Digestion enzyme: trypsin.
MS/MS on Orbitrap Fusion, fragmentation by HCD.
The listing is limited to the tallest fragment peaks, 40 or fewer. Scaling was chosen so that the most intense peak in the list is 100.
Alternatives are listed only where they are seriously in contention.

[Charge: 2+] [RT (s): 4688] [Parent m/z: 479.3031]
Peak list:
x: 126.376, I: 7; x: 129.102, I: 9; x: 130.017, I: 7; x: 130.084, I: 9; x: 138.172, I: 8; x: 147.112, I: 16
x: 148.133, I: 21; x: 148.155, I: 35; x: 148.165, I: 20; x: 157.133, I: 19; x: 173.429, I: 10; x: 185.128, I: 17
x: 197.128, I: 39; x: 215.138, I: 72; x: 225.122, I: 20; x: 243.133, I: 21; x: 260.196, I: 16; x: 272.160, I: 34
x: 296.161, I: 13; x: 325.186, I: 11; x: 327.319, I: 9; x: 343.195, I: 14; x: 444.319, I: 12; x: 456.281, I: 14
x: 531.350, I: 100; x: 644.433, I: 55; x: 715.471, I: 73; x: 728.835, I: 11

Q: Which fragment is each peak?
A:
m/z 147.112: y1
m/z 260.196: y2
m/z 444.319: y4
m/z 531.350: y5
m/z 644.433: y6
m/z 715.471: y7
m/z 243.133: b2
m/z 129.102: y1-H2O
m/z 130.084: y1-NH3
m/z 225.122: b2-H2O
m/z 296.161: b3-H2O
m/z 215.138: a2
m/z 157.133: int LA-CO
m/z 185.128: int LA
m/z 272.160: int ALS
m/z 343.195: int ALSA

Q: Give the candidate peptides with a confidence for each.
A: ELALSALLK
ID confidence: 0.99